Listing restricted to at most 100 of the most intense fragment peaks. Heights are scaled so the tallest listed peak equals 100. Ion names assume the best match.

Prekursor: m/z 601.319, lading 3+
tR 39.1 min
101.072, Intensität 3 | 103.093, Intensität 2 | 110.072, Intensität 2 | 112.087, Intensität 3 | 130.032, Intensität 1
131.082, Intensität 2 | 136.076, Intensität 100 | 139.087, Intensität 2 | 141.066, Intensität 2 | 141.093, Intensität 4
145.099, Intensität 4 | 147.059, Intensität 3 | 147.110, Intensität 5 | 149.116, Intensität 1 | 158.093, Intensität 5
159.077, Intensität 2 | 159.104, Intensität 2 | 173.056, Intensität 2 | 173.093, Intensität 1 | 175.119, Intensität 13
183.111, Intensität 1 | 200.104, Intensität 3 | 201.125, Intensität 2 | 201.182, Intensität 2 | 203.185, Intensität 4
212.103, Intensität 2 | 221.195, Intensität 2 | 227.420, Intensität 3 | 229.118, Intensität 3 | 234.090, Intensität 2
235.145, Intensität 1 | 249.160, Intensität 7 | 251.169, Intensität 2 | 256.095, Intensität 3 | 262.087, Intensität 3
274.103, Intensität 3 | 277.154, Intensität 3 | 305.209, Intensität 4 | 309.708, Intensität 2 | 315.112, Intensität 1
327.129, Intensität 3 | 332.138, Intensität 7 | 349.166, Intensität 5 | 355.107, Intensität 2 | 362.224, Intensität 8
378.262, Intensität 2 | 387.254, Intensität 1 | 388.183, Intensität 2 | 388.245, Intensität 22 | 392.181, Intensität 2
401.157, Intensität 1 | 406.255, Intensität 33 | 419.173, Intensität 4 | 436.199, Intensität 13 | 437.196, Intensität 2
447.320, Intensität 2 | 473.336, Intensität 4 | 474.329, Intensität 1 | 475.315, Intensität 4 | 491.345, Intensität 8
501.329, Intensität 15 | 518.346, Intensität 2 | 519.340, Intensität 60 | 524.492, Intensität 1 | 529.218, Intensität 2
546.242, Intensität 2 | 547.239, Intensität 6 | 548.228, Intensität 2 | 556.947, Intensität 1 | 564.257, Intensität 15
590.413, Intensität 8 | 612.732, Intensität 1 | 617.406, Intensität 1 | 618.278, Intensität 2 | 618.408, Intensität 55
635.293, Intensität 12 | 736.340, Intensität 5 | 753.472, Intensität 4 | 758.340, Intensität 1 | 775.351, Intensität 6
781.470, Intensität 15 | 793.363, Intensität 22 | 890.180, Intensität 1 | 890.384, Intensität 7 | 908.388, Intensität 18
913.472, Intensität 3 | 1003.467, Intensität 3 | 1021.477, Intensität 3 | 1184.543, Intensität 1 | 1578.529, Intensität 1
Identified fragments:
ion	m/z
y1+	175.119
y2+	349.166
y3+	436.199
y4+	564.257
y5+	635.293
y6+	736.340
y7+	793.363
y8+	908.388
y9+	1021.477
y10+	1184.543
b1+	406.255
b2+	519.340
b3+	618.408
b4+	781.470
y1-NH3+	158.093
y2-NH3+	332.138
y3-NH3+	419.173
y4-H2O+	546.242
y4-NH3+	547.239
y5-NH3+	618.278
y7-H2O+	775.351
y7-H2O++	388.183
y8-H2O+	890.384
y9-H2O+	1003.467
b2-H2O+	501.329
a1+	378.262
a2+	491.345
a3+	590.413
internal GT-CO	131.082
internal GT-H2O	141.066
internal TA-CO	145.099
internal GT	159.077
internal DG	173.056
internal TA	173.093
internal AQ	200.104
internal LD-CO	201.125
internal LD	229.118
internal SC[Propionamide]-CO	234.090
internal YL-CO	249.160
internal DGT-H2O	256.095
internal SC[Propionamide]	262.087
internal DGT	274.103
internal YL	277.154
internal YLD	392.181
Q immonium	101.072
R-NH3 immonium	112.087
Y immonium	136.076
Best match: [iTRAQ8plex]-TIVYLDGTAQSC[Propionamide]R
Conf.: 0.90
PTMs: an iTRAQ 8-plex tag on the N-terminus and propionamide on C12
Formula: C70[13C]7H128N21[15N]O25S
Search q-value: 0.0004
Measured neutral mass: 1800.935 Da
Residues whose order the peaks leave open: none

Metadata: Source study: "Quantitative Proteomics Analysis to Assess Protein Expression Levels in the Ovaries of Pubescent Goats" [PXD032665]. Sample species: Capra hircus. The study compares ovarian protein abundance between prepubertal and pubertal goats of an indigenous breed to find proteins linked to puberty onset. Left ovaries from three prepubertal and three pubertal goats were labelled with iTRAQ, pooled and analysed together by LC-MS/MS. Sample conditions: strain: Anhui white goat; material: ovary; itraq mix: prepubertal and pubertal ovaries. Digested with trypsin. The instrument used was Q Exactive HF.